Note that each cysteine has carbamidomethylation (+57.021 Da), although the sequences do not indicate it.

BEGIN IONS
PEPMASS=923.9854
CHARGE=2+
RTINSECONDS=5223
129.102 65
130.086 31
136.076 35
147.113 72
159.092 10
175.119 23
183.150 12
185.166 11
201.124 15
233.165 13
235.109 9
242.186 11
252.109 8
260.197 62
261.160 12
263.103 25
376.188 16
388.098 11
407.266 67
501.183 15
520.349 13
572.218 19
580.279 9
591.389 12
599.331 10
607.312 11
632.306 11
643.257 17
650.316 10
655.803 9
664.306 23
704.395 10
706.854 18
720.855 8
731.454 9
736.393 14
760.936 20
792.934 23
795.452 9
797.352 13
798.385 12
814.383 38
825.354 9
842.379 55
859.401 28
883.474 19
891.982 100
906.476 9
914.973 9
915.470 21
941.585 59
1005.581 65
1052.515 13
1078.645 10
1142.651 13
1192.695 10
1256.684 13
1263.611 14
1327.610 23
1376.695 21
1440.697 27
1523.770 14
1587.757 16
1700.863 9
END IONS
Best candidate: FDLSQNHPLGM[+15.9949]AIFLK
Confidence: 0.99
Next best: none in contention
Modified residues: oxidation on M11
Calculated monoisotopic mass: 1845.9447 Da
Error: +6.2 ppm
Cleavages seen: 11 of 15
From protein: Fatty acid synthase (FASN, P49327)
Location: 1772-1787
Organism: Homo sapiens
Order taken from the database: F1-D2, S4-Q5, P8-L9, G10-M11
Matched peaks: y1+ (147.113) | y2+ (260.197) | y3+ (407.266) | y4+ (520.349) | y5+ (591.389) | y7+ (795.452) | y9+ (1005.581) | y10+ (1142.651) | y11+ (1256.684) | y13++ (736.393) | y14++ (792.934) | b2+ (263.103) | b3+ (376.188) | b7+ (842.379) | b9+ (1052.515) | b12+ (1327.610) | b12++ (664.306) | b13+ (1440.697) | b13++ (720.855) | b14+ (1587.757) | b15+ (1700.863) | y1-H2O+ (129.102) | y1-NH3+ (130.086) | y2-H2O+ (242.186) | y9-CH4SO+ (941.585) | y10-CH4SO+ (1078.645) | y13-CH4SO++ (704.395) | y14-CH4SO++ (760.936) | b7-NH3+ (825.354) | b12-CH4SO+ (1263.611) | b13-CH4SO+ (1376.695) | b14-CH4SO+ (1523.770) | a2+ (235.109) | a7+ (814.383) | precursor-CH4SO++ (891.982) | precursor-H2O++ (914.973) | precursor-NH3++ (915.470) | LS internal (201.124) | IF-CO internal (233.165) | NH internal (252.109) | IF internal (261.160)

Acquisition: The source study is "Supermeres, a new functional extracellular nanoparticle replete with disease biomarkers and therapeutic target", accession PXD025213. The sample material stems from Homo sapiens. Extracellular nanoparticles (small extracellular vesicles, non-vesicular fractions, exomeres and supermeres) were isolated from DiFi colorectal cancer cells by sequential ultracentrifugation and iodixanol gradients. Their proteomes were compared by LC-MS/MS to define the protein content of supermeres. Proteins were proteolysed with trypsin. Peptides were fragmented with HCD and the spectra were recorded on Q Exactive Plus.